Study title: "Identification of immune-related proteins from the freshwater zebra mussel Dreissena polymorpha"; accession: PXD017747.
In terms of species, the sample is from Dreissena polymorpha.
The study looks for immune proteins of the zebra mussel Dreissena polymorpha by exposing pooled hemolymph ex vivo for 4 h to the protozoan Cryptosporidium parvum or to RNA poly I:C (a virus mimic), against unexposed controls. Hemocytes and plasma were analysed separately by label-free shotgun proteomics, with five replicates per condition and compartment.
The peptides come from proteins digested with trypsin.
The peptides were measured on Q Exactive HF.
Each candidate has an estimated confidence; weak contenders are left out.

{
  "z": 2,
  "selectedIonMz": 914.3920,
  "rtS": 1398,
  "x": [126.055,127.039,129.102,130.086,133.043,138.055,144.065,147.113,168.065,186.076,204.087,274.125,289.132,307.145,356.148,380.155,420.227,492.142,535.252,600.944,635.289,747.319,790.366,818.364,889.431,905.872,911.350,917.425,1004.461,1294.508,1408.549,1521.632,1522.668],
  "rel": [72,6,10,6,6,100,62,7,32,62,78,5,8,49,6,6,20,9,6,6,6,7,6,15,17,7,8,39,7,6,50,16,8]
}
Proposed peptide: RTC(+57.02)SNQAVSC(+57.02)EDLC(+57.02)K [near certain]
Modifications: carbamidomethylation on C3, carbamidomethylation on C10 and carbamidomethylation on C14; Elemental formula: C69H118N24O28S3; Theoretical neutral mass: 1826.7710 Da; Mass error: -0.8 ppm; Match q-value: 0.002; Protein match: Uncharacterized protein (DPMN_105942, A0A9D4QJ72); Location: 259-273
Fragment ions:
y1-H2O 129.10
y1-NH3 130.09
imm C(cam) 133.04
y1 147.11
y2-H2O 289.13
y2 307.15
y3 420.23
int SC(+57.02)ED 492.14
y4 535.25
b6 747.32
a7 790.37
b7 818.36
a8 889.43
parent-NH3++ 905.87
y7 911.35
b8 917.43
b9 1004.46
b12 1408.55
b13 1521.63